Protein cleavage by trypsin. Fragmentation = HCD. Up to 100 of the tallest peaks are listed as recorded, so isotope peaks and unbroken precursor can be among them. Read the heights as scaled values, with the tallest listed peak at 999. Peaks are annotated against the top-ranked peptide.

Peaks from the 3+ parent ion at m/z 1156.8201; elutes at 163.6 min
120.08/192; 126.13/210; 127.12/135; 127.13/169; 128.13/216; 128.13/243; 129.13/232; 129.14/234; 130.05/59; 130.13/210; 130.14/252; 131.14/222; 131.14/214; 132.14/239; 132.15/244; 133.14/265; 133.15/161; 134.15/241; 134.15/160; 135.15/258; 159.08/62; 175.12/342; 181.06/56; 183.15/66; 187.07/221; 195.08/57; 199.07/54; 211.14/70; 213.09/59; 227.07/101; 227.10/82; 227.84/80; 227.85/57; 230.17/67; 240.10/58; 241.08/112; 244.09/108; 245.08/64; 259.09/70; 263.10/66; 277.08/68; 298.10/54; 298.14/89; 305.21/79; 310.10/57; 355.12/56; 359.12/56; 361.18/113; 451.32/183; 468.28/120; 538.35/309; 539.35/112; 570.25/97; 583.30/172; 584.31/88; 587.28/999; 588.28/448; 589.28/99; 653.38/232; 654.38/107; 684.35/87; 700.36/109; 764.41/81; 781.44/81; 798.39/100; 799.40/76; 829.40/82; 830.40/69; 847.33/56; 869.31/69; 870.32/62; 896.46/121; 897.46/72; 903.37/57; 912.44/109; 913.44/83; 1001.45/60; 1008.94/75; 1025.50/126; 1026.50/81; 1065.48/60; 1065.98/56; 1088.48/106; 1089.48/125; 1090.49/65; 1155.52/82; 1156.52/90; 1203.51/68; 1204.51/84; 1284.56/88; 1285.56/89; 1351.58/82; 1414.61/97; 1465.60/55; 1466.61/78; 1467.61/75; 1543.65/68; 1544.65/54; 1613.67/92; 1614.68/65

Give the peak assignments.
175.12: y1 +R, 361.18: y3 +AD, 587.28: y5 +PE, 700.36: y6 +I, 829.40: y7 +E, 1001.45: y9 +GD, 1088.48: y10 +S, 1203.51: y11 +D, 1465.60: y13 +DF, 468.28: b1 +(tmtpro)-Y, 583.30: b2 +D, 684.35: b3 +T, 798.39: b4 +N, 912.44: b5 +N, 1284.56: b8 +NEE, 570.25: y5-NH3, 298.14: PEA internal, 120.08: F immonium, 305.21: intact tag, 126.13: reporter, 127.12: reporter, 127.13: reporter, 128.13: reporter, 128.13: reporter, 129.13: reporter, 129.14: reporter, 130.13: reporter, 130.14: reporter, 131.14: reporter, 131.14: reporter, 132.14: reporter, 132.15: reporter, 133.14: reporter, 133.15: reporter, 134.15: reporter, 134.15: reporter, 135.15: reporter, 584.31: b2 iso1, 588.28: y5 iso1, 589.28: y5 iso2, 799.40: b4 iso1, 830.40: y7 iso1, 913.44: b5 iso1, 1089.48: y10 iso1, 1090.49: y10 iso2, 1204.51: y11 iso1, 1285.56: b8 iso1, 1466.61: y13 iso1, 1467.61: y13 iso2

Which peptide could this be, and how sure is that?
* (tmtpro)-YDTNNNEEEEGEQFDFDSGDEIPEADR 99%

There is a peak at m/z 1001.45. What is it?
m/z: 1001.45 | Ion: y9 | Description: the last 9 residues (GDEIPEADR), charge 1+

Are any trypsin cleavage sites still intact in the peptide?
No, none.

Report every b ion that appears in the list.
b1, b2, b3, b4, b5 and b8.